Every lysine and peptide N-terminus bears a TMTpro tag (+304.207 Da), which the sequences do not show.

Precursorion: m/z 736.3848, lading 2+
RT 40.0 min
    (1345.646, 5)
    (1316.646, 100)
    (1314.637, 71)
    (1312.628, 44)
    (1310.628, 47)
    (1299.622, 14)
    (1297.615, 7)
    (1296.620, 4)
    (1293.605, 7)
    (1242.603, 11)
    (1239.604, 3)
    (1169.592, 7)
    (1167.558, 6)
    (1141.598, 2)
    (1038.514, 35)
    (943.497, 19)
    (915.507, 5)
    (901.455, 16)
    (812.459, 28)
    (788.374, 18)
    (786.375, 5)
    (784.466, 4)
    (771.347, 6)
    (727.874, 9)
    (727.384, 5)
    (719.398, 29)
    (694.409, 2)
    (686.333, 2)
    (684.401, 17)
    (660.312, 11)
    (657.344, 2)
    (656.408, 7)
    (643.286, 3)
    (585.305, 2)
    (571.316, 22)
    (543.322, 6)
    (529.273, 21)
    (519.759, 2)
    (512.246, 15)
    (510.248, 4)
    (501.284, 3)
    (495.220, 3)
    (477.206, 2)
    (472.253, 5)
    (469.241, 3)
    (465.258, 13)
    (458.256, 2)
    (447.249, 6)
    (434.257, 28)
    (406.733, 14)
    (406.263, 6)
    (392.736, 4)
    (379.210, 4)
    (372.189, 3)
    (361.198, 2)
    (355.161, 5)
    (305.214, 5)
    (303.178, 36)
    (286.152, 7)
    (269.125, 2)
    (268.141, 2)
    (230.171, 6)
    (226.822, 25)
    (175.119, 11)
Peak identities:
175.119  y1 +R
303.178  y2 +Q
529.273  y4 +PE
660.312  y5 +M
788.374  y6 +Q
901.455  y7 +L
1038.514  y8 +H
519.759  y8²⁺
434.257  b1 +E
571.316  b2 +H
684.401  b3 +L
812.459  b4 +Q
406.733  b4²⁺
943.497  b5 +M
472.253  b5²⁺
1169.592  b7 +PE
585.305  b7²⁺
286.152  y2-NH3
512.246  y4-NH3
643.286  y5-NH3
771.347  y6-NH3
406.263  a1
543.322  a2
656.408  a3
784.466  a4
915.507  a5
1141.598  a7
727.384  precursor-H2O²⁺
727.874  precursor-NH3²⁺
355.161  internal PEQ
379.210  internal HLQ
510.248  internal HLQM
305.214  cleaved tag
What it could be:
#1 EHLQMPEQR (confidence 99%)
Modifications: only the fixed ones
Molecular formula: C56[13C]7H103N17[15N]2O19S
Monoisotopic mass: 1470.7574 Da
Precursor mass error: -1.6 ppm
Intensity explained: 47%
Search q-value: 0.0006
Precursor neutral mass: 1470.755 Da
Order not shown by the fragments: P6-E7

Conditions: The proteins had been digested by trypsin. Measurements were performed with Orbitrap Fusion Lumos as the instrument.